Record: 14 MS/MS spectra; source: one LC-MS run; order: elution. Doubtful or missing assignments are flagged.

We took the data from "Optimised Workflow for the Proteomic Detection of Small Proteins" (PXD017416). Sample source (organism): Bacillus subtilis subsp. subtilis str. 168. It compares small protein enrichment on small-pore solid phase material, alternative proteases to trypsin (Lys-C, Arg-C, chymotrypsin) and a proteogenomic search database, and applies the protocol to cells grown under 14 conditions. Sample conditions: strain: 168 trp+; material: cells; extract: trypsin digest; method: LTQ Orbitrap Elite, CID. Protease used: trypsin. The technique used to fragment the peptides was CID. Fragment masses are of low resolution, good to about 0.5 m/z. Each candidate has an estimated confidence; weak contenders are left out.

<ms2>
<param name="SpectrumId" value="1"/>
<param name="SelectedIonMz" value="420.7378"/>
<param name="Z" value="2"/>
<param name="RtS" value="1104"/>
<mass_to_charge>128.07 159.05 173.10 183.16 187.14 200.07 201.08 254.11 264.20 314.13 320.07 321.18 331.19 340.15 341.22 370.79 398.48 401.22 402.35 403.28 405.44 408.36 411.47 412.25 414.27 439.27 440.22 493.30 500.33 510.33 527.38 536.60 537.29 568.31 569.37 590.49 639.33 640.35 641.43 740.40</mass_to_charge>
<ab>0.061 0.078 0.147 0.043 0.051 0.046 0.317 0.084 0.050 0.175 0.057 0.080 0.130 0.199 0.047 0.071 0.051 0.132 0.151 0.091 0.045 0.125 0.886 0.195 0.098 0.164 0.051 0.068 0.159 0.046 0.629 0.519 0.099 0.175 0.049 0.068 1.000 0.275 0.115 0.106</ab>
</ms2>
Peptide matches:
1. AGANPVGVR (firm)
Formula: C35H61N13O11
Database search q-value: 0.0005
Cleavage: one end was not made by the enzyme
Fragment assignments: 183.16 b3-NH3; 200.07 b3; 264.20 y5^2; 314.13 b4; 321.18 y6^2; 331.19 y3; 493.30 b6-NH3; 527.38 y5

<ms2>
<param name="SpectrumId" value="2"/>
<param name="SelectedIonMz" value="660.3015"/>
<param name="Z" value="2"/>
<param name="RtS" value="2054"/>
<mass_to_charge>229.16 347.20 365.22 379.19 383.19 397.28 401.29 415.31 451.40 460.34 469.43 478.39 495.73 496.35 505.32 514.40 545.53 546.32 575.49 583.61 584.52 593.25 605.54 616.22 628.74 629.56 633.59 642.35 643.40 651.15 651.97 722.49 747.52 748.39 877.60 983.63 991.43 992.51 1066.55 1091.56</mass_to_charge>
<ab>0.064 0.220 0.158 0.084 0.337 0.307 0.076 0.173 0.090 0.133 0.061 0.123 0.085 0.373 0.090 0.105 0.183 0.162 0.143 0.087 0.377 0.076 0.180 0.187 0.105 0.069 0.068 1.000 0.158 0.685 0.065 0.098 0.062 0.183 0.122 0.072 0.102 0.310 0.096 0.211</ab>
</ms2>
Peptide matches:
1. IDVDEN(+0.98)QETAGK (good)
2. IDVDENQ(+0.98)ETAGK (speculative)
The site of the modification is ambiguous.
Formula: C53H86N14O25
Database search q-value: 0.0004
Species: Bacillus subtilis
Fragment assignments for the first candidate: 229.16 b2; 415.31 a4; 505.32 y5; 633.59 y6; 651.15 p-H2O^2; 748.39 y7; 877.60 y8; 992.51 y9; 1091.56 y10

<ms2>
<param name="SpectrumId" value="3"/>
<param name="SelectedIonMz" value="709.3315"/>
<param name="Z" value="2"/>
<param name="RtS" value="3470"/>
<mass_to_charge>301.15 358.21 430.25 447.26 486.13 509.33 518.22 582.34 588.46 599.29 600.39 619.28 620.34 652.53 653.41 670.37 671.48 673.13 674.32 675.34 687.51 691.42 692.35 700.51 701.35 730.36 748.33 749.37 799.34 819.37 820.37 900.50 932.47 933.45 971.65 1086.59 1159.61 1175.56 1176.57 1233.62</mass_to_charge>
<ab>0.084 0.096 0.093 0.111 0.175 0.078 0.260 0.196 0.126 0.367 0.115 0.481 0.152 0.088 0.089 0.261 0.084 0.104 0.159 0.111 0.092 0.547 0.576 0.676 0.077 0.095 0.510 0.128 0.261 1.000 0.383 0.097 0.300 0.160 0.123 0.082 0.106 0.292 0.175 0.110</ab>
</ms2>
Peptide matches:
1. IEDQLAETAQYH (firm)
Formula: C61H92N16O23
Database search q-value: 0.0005
Species: Bacillus subtilis
Cleavage: one end was not made by the enzyme
Fragment assignments: 301.15 y2-H2O; 358.21 b3; 430.25 y3-NH3; 447.26 y3; 486.13 b4; 518.22 y4; 582.34 b5-NH3; 588.46 y10^2; 599.29 b5; 600.39 b5 13C; 619.28 y5; 620.34 y5 13C; 670.37 b6; 671.48 b6 13C; 700.51 p-H2O^2; 730.36 y6-H2O; 748.33 y6; 749.37 y6 13C; 799.34 b7; 819.37 y7; 820.37 y7 13C; 900.50 b8; 932.47 y8; 933.45 y8 13C; 1175.56 y10; 1176.57 y10 13C

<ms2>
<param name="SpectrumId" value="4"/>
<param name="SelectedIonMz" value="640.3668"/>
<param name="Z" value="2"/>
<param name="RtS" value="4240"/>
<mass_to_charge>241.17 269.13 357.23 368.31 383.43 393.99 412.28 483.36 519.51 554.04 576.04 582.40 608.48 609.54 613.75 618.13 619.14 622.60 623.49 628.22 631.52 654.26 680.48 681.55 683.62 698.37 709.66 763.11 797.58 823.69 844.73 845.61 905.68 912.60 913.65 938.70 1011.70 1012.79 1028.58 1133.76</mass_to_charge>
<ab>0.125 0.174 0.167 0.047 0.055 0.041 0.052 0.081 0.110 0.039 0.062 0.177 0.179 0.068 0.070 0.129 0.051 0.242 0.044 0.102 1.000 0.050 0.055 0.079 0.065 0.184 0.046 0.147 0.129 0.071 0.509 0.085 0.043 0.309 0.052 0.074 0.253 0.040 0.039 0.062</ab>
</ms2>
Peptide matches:
1. (+26.02)-ELVDNTPKPLK (fair)
Fragment assignments: 241.17 a2; 269.13 b2; 357.23 y3; 368.31 b3; 483.36 b4; 554.04 y10-H2O^2; 582.40 y5; 631.52 p-H2O^2; 680.48 b6-H2O; 683.62 y6; 698.37 b6; 797.58 y7; 905.68 b8-H2O; 912.60 y8; 913.65 y8 13C; 1011.70 y9; 1012.79 y9 13C; 1133.76 b10

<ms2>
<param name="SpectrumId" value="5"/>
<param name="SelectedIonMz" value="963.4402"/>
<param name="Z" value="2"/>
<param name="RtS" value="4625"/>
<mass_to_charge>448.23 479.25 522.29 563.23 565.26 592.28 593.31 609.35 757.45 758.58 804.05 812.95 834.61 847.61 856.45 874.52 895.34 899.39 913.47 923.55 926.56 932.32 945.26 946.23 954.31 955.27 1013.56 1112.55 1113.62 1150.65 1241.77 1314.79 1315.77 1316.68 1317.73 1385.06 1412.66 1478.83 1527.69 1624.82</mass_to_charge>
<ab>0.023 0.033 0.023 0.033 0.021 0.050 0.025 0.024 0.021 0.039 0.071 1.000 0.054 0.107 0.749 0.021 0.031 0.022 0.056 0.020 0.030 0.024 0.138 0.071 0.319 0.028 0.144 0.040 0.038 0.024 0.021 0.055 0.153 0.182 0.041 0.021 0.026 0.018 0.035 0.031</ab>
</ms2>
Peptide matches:
1. TISPN(+0.98)GNEVSLSYDGTDR (good)
Formula: C79H124N22O34
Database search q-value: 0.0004
Species: Bacillus subtilis
Fragment assignments: 448.23 y4; 563.23 y5; 812.95 y15^2; 847.61 y16-H2O^2; 856.45 y16^2; 895.34 b9-H2O; 913.47 b9; 926.56 y8; 954.31 p-H2O^2; 1013.56 y9; 1112.55 y10; 1113.62 b11; 1412.66 y13; 1478.83 b14; 1527.69 y14; 1624.82 y15

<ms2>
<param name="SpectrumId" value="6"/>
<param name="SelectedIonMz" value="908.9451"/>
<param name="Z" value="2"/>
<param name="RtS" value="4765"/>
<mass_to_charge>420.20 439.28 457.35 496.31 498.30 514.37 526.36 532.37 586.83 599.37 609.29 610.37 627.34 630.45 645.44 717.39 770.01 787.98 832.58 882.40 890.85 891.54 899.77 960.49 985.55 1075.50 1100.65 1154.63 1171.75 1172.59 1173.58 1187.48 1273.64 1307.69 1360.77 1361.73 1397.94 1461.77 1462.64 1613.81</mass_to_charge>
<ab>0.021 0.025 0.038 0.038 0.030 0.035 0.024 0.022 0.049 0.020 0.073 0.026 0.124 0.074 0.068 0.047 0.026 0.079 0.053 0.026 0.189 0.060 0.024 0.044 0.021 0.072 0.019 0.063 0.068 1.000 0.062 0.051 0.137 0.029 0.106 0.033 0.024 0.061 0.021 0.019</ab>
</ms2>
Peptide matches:
1. LEITSTPN(+0.98)QDSPLSEGK (good)
Formula: C76H125N19O32
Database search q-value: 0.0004
Species: Bacillus subtilis
Fragment assignments: 420.20 y4; 439.28 b4-H2O; 457.35 b4; 526.36 b5-H2O; 586.83 y11^2; 627.34 b6-H2O; 630.45 y6; 645.44 b6; 717.39 y7; 787.98 y15^2; 832.58 y8; 960.49 y9; 985.55 b9; 1075.50 y10; 1100.65 b10; 1154.63 y11-H2O; 1172.59 y11; 1173.58 y11 13C; 1187.48 b11; 1273.64 y12; 1360.77 y13; 1361.73 y13 13C; 1461.77 y14; 1462.64 y14 13C; 1613.81 b15

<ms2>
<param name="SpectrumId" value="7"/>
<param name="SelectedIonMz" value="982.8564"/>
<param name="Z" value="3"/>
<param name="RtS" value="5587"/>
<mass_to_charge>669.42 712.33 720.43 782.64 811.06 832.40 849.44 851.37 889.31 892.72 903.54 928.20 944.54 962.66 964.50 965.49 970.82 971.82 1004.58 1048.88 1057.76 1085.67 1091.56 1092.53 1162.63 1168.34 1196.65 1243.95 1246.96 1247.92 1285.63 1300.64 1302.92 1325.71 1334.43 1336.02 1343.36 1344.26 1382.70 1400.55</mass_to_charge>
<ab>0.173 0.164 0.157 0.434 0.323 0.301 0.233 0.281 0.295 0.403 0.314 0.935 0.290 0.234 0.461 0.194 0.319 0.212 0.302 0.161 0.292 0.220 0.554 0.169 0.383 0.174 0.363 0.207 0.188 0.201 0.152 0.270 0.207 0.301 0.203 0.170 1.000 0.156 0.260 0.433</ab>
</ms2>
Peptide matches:
1. KIISINPANKEEIIGYASTADQELAEK with an M+1 precursor (good)
Formula: C129H213N33O45
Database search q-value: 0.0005
Species: Bacillus subtilis
Fragment assignments: 669.42 b6 or b12^2; 782.64 b14^2; 811.06 b15^2; 832.40 y7; 892.72 b16^2; 903.54 y8; 928.20 b17^2; 962.66 b18-H2O^2; 1004.58 y9; 1048.88 b20-H2O^2; 1057.76 b20^2; 1091.56 y10; 1092.53 y10 13C; 1162.63 y11; 1243.95 b23^2; 1300.64 b24^2; 1325.71 y12; 1336.02 b25^2; 1382.70 y13; 1400.55 b26^2

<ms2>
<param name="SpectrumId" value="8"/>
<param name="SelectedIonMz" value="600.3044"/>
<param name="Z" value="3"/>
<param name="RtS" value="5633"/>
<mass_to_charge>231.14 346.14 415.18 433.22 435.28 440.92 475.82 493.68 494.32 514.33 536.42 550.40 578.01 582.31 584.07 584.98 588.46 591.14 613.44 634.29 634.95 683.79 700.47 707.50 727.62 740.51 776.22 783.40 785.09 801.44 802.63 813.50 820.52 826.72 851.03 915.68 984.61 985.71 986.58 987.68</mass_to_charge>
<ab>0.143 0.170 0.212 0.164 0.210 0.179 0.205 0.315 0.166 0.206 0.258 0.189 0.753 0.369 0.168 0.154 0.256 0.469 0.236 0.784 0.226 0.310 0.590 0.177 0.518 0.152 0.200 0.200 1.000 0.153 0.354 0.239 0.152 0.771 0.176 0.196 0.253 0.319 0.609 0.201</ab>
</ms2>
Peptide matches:
1. (+26.02)-FGDSVTTDHISPAGAIGK (good)
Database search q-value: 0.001
Species: Bacillus subtilis
Fragment assignments: 231.14 b2; 346.14 b3; 415.18 b4-H2O; 433.22 b4; 475.82 y10^2; 493.68 b9^2; 514.33 b5-H2O; 550.40 b10^2; 584.07 y12^2; 613.44 y7; 634.29 y13^2; 683.79 y14^2; 700.47 y8; 727.62 y15^2; 785.09 y16^2; 813.50 y9 or y17^2; 826.72 b17^2; 986.58 b9; 987.68 b9 13C

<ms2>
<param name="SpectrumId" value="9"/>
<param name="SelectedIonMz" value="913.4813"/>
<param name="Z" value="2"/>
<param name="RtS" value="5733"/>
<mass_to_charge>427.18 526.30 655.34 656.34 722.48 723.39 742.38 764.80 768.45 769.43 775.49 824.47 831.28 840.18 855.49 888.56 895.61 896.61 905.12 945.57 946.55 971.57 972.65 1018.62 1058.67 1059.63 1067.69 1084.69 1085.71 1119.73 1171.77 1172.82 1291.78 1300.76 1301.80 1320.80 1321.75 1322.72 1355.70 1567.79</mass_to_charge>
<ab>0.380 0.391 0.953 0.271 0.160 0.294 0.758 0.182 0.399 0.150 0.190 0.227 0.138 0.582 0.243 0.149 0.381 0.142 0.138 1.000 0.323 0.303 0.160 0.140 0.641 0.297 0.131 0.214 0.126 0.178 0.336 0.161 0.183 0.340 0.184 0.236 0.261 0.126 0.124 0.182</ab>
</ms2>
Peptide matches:
1. (+26.02)-VGDEVEIIGLQEENKK (good)
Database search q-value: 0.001
Species: Bacillus subtilis
Fragment assignments: 427.18 b4; 526.30 b5; 655.34 b6; 656.34 b6 13C; 768.45 b7; 769.43 b7 13C; 775.49 y6; 888.56 y7; 945.57 y8; 946.55 y8 13C; 1058.67 y9; 1059.63 y9 13C; 1171.77 y10; 1172.82 y10 13C; 1291.78 b12-NH3; 1300.76 y11; 1301.80 y11 13C

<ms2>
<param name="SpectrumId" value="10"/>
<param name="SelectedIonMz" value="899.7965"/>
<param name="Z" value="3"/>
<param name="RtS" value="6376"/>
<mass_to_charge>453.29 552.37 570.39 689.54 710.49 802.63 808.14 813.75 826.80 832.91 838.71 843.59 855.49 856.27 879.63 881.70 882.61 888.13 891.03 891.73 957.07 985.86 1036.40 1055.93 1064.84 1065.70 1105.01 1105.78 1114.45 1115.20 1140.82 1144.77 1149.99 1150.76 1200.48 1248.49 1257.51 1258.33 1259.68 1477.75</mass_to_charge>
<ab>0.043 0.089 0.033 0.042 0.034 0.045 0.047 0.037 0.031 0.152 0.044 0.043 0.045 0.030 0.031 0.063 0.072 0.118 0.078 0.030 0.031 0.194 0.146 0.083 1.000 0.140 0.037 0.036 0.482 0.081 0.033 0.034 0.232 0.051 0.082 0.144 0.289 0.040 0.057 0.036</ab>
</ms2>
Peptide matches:
1. AIGGTAVGTGINAHPEFGELVSEEITK (good)
Formula: C118H189N31O41
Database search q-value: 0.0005
Species: Bacillus subtilis
Cleavage: one end was not made by the enzyme
Fragment assignments: 453.29 b6-H2O; 552.37 b7-H2O; 570.39 b7; 808.14 y14^2; 832.91 y25-NH3^3 or y25-H2O^3; 838.71 y25^3; 843.59 y15^2; 957.07 y17^2; 985.86 y18^2; 1036.40 y19^2; 1055.93 y20-H2O^2 or y20-NH3^2; 1064.84 y20^2; 1114.45 y21^2; 1149.99 y22^2; 1200.48 y23^2; 1248.49 y25-H2O^2 or y25-NH3^2; 1257.51 y25^2; 1477.75 y13

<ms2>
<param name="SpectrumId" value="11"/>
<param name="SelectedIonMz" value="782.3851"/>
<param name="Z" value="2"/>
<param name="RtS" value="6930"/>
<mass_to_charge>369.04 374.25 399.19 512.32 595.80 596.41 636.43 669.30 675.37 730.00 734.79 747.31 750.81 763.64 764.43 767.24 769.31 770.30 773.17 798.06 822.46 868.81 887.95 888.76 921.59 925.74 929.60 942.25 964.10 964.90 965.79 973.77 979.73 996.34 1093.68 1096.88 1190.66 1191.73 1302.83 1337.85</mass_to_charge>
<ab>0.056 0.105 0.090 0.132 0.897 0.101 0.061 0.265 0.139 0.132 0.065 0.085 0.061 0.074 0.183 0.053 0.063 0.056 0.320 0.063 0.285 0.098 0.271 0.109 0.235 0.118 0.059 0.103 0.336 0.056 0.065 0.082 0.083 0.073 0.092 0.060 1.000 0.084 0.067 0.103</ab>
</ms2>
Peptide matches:
1. (+26.02)-EAFPGDVFYLHSR (good)
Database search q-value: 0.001
Species: Bacillus subtilis
Fragment assignments: 374.25 b3; 399.19 y3; 512.32 y4; 595.80 y10^2; 669.30 y11^2; 675.37 y5; 773.17 p-H2O^2; 822.46 y6; 921.59 y7; 1093.68 y9; 1190.66 y10; 1191.73 y10 13C; 1302.83 b11; 1337.85 y11

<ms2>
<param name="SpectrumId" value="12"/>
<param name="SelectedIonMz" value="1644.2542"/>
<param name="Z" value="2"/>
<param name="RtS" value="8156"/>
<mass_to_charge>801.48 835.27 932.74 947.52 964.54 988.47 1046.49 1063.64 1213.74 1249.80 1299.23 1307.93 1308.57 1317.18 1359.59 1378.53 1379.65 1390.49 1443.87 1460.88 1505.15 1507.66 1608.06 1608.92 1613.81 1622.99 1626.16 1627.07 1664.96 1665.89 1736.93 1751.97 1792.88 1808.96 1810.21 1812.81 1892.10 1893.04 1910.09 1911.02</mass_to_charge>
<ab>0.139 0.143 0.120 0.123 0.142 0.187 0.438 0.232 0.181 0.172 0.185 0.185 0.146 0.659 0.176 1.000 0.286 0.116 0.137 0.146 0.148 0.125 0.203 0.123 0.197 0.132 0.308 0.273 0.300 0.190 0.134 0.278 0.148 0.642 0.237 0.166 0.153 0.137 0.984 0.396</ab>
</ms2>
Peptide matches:
1. YDDNFPLVVWQTGSGTQSNMNMNEVVANR with an M+1 precursor (tentative)
2. YDDNFPLVVWQTGSGTQ(+0.98)SNMNMNEVVANR (speculative)
3. YDDNFPLVVWQTGSGTQSN(+0.98)MNMNEVVANR (speculative)
The extra dalton could be deamidation or an isotope peak.
Species: Bacillus subtilis
Fragment assignments for the first candidate: 801.48 y7; 932.74 y8; 947.52 b8-NH3; 964.54 b8; 1046.49 y9; 1063.64 b9; 1249.80 b10; 1307.93 y24-H2O^2; 1390.49 y25^2; 1460.88 b12-H2O; 1505.15 y27^2; 1622.99 b14; 1664.96 y15; 1665.89 y15 13C; 1751.97 y16; 1808.96 y17; 1892.10 b17-NH3 or y18-H2O; 1910.09 y18; 1911.02 y18 13C

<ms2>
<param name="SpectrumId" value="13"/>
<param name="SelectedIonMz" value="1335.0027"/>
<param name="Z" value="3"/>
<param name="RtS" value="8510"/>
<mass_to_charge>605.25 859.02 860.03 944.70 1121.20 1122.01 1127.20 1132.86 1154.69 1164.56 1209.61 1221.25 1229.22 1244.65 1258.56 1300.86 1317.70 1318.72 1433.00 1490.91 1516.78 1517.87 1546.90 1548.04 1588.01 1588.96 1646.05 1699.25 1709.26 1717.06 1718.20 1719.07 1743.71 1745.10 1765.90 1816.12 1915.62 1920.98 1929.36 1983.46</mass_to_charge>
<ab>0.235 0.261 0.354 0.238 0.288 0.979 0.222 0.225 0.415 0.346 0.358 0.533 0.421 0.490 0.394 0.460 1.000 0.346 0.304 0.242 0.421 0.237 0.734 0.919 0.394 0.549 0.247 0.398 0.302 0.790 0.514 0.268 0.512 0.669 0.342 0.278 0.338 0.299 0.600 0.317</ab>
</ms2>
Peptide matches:
1. SGTLTYEAVHQLSEAGVGQSTAVGIGGDPVN(+0.98)GTNFIDVLK (fair)
2. SGTLTYEAVHQLSEAGVGQSTAVGIGGDPVNGTN(+0.98)FIDVLK (speculative)
The site of the modification is ambiguous.
Fragment assignments for the first candidate: 859.02 y17^2; 1229.22 b25^2; 1300.86 b12; 1317.70 y12; 1318.72 y12 13C; 1433.00 y13; 1516.78 b14; 1517.87 b14 13C; 1546.90 y15; 1588.01 b15; 1709.26 b35^2; 1717.06 y17; 1718.20 y17 13C; 1816.12 y18; 1929.36 b39^2

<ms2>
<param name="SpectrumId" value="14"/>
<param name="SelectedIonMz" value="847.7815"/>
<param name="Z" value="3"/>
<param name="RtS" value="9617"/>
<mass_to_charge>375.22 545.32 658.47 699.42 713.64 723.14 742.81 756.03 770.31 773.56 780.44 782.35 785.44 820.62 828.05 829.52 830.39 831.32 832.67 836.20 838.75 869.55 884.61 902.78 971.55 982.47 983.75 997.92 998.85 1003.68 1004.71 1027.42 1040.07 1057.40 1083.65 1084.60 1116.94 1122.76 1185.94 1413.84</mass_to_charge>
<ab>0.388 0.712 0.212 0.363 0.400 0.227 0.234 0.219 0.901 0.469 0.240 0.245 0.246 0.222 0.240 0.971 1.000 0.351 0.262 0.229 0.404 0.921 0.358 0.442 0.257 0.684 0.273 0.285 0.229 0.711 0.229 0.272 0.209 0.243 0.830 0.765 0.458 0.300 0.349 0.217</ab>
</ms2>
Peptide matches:
1. (+26.02)-AMLEDIAVLTGGEVITEDLGLDLK (good)
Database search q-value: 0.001
Species: Bacillus subtilis
Fragment assignments: 375.22 y3; 545.32 y5; 658.47 y6; 699.42 b6; 713.64 b14^2; 770.31 b15^2 or b7; 773.56 y7; 780.44 y15^2; 820.62 b16^2; 828.05 y16-H2O^2; 869.55 b8; 902.78 y8; 982.47 b9; 1003.68 y9; 1004.71 y9 13C; 1027.42 y20-H2O^2 or b20^2; 1083.65 b10; 1116.94 y10; 1122.76 b11-H2O